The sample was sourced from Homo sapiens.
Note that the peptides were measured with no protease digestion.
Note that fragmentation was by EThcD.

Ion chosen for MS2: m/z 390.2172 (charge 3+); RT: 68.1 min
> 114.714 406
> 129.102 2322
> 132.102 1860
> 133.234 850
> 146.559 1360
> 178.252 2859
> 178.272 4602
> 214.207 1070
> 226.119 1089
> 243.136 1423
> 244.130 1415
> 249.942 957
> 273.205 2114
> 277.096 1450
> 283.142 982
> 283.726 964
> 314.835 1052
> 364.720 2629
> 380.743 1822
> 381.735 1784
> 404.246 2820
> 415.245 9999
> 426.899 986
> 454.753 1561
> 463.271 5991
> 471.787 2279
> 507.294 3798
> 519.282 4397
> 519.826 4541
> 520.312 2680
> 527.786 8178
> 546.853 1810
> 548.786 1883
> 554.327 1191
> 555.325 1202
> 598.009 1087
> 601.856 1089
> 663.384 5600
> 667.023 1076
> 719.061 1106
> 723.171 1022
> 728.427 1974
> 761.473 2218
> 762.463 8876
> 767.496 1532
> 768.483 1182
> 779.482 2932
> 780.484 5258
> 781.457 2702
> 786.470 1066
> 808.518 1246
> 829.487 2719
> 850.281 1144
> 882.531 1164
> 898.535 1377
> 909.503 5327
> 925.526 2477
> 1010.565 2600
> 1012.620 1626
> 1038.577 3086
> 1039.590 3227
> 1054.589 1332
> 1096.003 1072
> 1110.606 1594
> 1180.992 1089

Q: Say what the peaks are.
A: y1 = 132.102, y7 = 925.526, z7 = 909.503, b2 = 244.130, b7(2+) = 454.753, b8(2+) = 519.282, c4 = 507.294, c5 = 663.384, c6 = 762.463, c6(2+) = 381.735, c7(2+) = 463.271, c8(2+) = 527.786, y2-H2O = 243.136, b2-H2O = 226.119

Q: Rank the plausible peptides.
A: DKFVRVYEL [near certain]